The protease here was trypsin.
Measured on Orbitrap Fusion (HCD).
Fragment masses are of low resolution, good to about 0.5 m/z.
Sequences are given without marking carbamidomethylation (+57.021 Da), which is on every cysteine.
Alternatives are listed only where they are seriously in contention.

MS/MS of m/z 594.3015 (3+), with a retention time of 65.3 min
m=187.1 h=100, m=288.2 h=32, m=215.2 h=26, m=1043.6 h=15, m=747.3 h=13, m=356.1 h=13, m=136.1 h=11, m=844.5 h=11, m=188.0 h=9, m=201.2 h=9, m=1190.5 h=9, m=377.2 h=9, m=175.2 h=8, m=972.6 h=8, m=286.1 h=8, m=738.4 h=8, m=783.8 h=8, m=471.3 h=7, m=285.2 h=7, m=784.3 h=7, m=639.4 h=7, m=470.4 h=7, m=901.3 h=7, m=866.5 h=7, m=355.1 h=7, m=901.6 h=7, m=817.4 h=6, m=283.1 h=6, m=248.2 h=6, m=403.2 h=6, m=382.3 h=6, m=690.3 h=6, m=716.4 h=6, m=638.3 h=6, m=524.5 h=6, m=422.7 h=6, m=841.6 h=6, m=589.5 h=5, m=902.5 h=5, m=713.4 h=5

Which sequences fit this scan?
TIAPAHFAAGPGTADDLR 0.99

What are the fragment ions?
175.2 [y(1)], 187.1 [a(2)], 215.2 [b(2)], 286.1 [b(3)], 288.2 [y(2)], 403.2 [y(3)], 422.7 [y(8) 2+], 589.5 [y(5)], 690.3 [y(6)], 738.4 [b(7)], 747.3 [y(7)], 783.8 [y(16) 2+], 844.5 [y(8)], 901.6 [y(9)], 972.6 [y(10)], 1043.6 [y(11)], 1190.5 [y(12)]

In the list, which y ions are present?
y1, y2, y3, y5, y6, y7, y8, y9, y10, y11, y12 and y16.

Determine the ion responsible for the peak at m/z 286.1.
What appears at m/z 286.1 is b(3), namely the first 3 residues (TIA), charge 1+.